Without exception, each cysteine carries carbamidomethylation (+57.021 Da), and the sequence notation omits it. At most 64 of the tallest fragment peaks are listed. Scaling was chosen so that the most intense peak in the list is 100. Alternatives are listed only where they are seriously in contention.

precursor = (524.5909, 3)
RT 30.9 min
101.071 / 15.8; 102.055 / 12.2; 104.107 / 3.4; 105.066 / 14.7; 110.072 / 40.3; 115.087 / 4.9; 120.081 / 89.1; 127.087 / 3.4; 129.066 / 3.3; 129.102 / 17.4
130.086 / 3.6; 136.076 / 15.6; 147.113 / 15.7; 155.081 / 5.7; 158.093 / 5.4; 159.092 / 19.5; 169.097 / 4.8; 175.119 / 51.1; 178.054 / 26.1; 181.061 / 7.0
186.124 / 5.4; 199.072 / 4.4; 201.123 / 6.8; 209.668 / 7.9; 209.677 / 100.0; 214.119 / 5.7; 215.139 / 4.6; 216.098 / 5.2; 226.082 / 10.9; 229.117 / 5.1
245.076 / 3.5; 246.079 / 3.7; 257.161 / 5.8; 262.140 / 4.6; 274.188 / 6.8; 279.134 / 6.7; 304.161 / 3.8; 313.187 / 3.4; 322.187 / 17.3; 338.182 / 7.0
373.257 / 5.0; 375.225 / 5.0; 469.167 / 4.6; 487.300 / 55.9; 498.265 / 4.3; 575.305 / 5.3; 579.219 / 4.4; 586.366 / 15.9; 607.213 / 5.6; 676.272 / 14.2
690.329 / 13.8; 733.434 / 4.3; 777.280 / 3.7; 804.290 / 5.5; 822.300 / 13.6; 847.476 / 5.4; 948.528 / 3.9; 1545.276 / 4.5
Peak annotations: 175.119 (y1 +R), 274.188 (y2 +V), 373.257 (y3 +V), 487.300 (y4 +N), 586.366 (y5 +V), 733.434 (y6 +F), 847.476 (y7 +N), 948.528 (y8 +T), 158.093 (y1-NH3), 257.161 (y2-NH3), 226.082 (b2-NH3), 469.167 (b4-H2O), 607.213 (b5-NH3), 822.300 (b7-NH3), 101.071 (a1), 186.124 (int(VN-CO)), 214.119 (int(VN)), 216.098 (int(TN)), 245.076 (int(DE)), 313.187 (int(VNV)), 102.055 (Imm-E), 110.072 (Imm-H), 120.081 (Imm-F)
Suggested sequence: QNDEHTNFVNVVR
Confidence: confident
PTMs: none | Chemical formula: C66H102N22O23 | Monoisotopic mass: 1570.7488 Da | Precursor error: +1.3 ppm | Share of listed intensity explained: 50% | Measured neutral mass: 1570.751 Da | Order not fixed by the main ion series: Q1-H5

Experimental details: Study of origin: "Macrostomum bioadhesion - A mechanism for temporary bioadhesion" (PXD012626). Source organism: Macrostomum lignano. Digested with trypsin. Instrument used: Q Exactive. Fragmentation used: HCD.